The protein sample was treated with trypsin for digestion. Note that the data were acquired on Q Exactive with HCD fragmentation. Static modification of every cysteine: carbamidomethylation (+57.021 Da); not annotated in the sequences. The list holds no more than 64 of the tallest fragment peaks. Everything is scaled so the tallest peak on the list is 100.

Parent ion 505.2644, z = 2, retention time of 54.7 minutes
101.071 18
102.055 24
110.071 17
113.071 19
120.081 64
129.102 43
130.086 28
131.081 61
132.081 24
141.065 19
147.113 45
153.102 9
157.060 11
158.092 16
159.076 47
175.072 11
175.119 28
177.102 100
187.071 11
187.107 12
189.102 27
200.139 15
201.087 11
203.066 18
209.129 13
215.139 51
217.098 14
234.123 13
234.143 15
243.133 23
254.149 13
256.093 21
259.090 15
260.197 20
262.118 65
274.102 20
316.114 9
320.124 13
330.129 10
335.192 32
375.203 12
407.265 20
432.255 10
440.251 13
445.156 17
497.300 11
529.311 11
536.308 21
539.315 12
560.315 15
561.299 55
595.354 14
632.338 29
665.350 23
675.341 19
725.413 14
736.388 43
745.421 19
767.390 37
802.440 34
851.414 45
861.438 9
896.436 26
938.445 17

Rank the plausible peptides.
IEGDFITSK - confident

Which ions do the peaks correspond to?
[(102.06, "E immonium"), (120.08, "F immonium"), (129.10, "y1-18"), (130.09, "y1-17"), (147.11, "y1"), (215.14, "a2"), (234.14, "y2"), (243.13, "b2"), (320.12, "internal GDF"), (335.19, "y3"), (595.35, "y5"), (675.34, "b6"), (767.39, "y7"), (896.44, "y8")]

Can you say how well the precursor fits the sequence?
Since the calculated m/z is 505.2637, the error works out to +1.5 ppm.

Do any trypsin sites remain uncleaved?
No missed cleavages.

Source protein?
Uncharacterized protein (D9Q98_002812, A0A9D4YZ72), residues 37 to 45.